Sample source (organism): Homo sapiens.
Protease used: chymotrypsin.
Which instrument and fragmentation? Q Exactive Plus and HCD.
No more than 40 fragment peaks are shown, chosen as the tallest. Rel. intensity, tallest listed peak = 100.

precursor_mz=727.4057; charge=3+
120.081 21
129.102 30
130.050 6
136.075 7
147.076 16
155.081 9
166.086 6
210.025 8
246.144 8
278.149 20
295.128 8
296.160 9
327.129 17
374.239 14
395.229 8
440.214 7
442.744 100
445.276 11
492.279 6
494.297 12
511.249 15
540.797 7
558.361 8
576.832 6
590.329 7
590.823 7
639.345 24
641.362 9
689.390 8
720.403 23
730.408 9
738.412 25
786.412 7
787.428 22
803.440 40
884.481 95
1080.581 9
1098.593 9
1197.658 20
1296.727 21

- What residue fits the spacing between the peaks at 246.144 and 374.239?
  The match is lysine (K): gap 128.095, residue mass 128.095.

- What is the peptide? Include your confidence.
  KVGINYQPPTVVPGGDLAKVQ - high, 99%

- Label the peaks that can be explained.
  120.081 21 n/a
129.102 30 n/a
130.050 6 y1-NH3
136.075 7 imm Y
147.076 16 y1
155.081 9 PG internal
166.086 6 n/a
210.025 8 n/a
246.144 8 y2
278.149 20 PPT-H2O internal
295.128 8 n/a
296.160 9 PPT internal
327.129 17 PGGD internal
374.239 14 y3
395.229 8 PPTV internal
440.214 7 PGGDL internal
442.744 100 y9^2+
445.276 11 y4
492.279 6 y10^2+
494.297 12 PPTVV internal
511.249 15 PGGDLA internal
540.797 7 b10-H2O^2+
558.361 8 y5
576.832 6 n/a
590.329 7 b11-H2O^2+
590.823 7 b11-NH3^2+
639.345 24 n/a
641.362 9 n/a
689.390 8 y14^2+
720.403 23 n/a
730.408 9 y7
738.412 25 n/a
786.412 7 b7-NH3
787.428 22 y8
803.440 40 b7
884.481 95 y9
1080.581 9 b10-H2O
1098.593 9 b10
1197.658 20 b11
1296.727 21 b12